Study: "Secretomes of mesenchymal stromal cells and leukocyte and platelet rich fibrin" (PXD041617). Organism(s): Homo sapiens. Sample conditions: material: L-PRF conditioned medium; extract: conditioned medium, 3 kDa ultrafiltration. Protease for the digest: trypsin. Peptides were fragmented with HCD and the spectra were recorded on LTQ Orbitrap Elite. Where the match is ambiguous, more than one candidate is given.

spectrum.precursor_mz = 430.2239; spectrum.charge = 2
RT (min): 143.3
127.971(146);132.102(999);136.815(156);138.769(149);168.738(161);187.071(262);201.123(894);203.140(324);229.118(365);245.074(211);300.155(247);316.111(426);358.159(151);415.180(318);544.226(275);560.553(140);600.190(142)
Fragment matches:
132.102 → y1
203.140 → y2
229.118 → b2
300.155 → b3
415.180 → b4
544.226 → b5
201.123 → a2
187.071 → AD internal
316.111 → ADE internal
358.159 → DEL internal
Matches:
* DLADELAL	0.99
Mods: none | Theoretical neutral mass: 858.4335 Da | Explained intensity: 79% | Cleavages seen: 6 of 7 | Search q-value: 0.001 | Observed mass: 858.433 Da